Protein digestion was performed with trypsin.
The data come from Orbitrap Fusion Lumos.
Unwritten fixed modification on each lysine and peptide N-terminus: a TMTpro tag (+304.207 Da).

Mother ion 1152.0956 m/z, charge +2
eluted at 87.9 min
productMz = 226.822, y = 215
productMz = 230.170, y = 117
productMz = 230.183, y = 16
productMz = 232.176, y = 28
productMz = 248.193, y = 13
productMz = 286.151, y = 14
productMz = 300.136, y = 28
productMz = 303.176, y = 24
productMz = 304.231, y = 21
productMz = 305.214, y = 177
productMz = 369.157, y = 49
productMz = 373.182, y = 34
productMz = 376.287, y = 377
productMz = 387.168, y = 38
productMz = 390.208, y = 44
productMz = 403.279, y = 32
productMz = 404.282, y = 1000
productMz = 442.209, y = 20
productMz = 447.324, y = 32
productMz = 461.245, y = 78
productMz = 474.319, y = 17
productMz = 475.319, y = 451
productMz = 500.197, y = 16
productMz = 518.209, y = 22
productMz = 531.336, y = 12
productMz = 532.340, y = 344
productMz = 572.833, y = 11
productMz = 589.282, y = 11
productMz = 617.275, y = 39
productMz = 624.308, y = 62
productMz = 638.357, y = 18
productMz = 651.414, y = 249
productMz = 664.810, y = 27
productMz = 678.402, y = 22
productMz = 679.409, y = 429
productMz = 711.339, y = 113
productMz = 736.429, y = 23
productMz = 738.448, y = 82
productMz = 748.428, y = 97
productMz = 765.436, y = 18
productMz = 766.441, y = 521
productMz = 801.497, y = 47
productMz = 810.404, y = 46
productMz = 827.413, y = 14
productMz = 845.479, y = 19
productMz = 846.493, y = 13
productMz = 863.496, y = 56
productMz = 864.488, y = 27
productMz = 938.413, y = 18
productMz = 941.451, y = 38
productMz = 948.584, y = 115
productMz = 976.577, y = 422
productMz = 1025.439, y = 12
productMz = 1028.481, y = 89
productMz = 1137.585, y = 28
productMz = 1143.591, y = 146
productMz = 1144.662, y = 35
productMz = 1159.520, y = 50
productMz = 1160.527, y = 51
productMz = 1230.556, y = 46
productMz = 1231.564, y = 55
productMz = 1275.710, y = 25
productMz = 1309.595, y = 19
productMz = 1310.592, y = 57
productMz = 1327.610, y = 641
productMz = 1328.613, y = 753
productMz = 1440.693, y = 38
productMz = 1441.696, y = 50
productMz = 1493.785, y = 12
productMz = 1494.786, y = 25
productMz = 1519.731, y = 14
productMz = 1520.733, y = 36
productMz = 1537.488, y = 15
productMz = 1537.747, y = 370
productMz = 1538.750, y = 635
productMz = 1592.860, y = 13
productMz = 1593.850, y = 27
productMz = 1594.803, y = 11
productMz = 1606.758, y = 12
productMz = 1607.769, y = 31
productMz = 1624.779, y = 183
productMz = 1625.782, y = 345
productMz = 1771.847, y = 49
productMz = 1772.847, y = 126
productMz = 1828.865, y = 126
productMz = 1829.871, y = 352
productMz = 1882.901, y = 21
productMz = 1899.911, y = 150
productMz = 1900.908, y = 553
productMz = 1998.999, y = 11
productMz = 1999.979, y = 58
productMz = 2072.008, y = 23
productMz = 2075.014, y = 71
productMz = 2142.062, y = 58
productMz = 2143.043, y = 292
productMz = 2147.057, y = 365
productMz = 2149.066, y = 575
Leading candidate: VAGFSPIPAMSMVSYASGAR 99%
Molecular formula: C96[13C]7H164N24[15N]2O29S2
Precursor mass error: -0.3 ppm
Cleavages seen: 17 of 19
Stretches of unproven order: G18-R20
Peaks accounted for: 286.15 -> y3-NH3, 300.14 -> PAM internal, 303.18 -> y3, 305.21 -> cleaved tag, 373.18 -> y4-NH3, 376.29 -> a1, 387.17 -> PAMS internal, 390.21 -> y4, 404.28 -> b1, 447.32 -> a2, 461.25 -> y5, 475.32 -> b2, 518.21 -> PAMSM internal, 532.34 -> b3, 617.28 -> PAMSMV internal, 624.31 -> y6, 651.41 -> a4, 679.41 -> b4, 711.34 -> y7, 738.45 -> a5, 748.43 -> b5-H2O, 766.44 -> b5, 810.40 -> y8, 845.48 -> b6-H2O, 863.50 -> b6, 941.45 -> y9, 948.58 -> a7, 976.58 -> b7, 1028.48 -> y10, 1143.59 -> prec-NH3++, 1144.66 -> b9, 1159.52 -> y11, 1160.53 -> y11 13C, 1230.56 -> y12, 1231.56 -> y12 13C, 1275.71 -> b10, 1309.60 -> y13-H2O, 1310.59 -> y13-NH3, 1327.61 -> y13, 1328.61 -> y13 13C, 1440.69 -> y14, 1441.70 -> y14 13C, 1493.79 -> b12, 1519.73 -> y15-H2O, 1520.73 -> y15-NH3, 1537.75 -> y15, 1538.75 -> y15 13C, 1592.86 -> b13, 1606.76 -> y16-H2O, 1624.78 -> y16, 1625.78 -> y16 13C, 1771.85 -> y17, 1828.87 -> y18, 1899.91 -> y19